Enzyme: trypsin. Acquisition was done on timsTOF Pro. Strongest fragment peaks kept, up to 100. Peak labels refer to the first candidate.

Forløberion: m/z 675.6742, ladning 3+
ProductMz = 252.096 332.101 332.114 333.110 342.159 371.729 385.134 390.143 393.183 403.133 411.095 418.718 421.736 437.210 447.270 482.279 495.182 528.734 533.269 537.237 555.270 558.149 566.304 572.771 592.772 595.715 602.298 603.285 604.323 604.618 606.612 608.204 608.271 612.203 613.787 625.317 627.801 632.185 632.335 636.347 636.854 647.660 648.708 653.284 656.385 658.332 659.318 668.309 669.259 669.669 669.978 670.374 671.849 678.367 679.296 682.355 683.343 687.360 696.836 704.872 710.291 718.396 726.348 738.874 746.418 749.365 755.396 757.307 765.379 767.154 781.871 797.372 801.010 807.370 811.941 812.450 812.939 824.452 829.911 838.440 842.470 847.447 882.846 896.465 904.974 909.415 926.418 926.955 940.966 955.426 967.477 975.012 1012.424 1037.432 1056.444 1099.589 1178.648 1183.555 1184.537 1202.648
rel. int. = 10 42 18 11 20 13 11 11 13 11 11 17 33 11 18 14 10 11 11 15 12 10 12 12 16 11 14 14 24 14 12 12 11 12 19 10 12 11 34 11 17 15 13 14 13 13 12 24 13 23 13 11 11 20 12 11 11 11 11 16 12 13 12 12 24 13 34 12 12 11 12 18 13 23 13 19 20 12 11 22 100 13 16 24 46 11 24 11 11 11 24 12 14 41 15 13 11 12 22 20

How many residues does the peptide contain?
Residue count: 18.

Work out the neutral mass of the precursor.
Result 2024.001 Da; calc: (m/z − 1.00728) × 3.

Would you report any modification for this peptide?
Modifications to report: none.

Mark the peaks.
632.335 y5, 842.470 y7 +PL, 421.736 y7++, 636.347 y11++, 755.396 y13++ +HT, 811.941 y14++ +I, 904.974 y16++ +DA, 653.284 b6, 926.418 b9 +TAT, 1183.555 b11 +EK, 824.452 y7-H2O, 678.367 y12-NH3++, 896.465 y16-NH3++, 385.134 b4-H2O, 1037.432 b10-H2O, 781.871 b15-NH3++, 669.669 p-H2O+++, 437.210 int DAIH, 812.450 y14++ 13C

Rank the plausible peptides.
* SEDAIHTATEKPLGELWK: firm, 99%

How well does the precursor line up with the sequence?
Since the calculated m/z is 675.6811, the error works out to -10.2 ppm.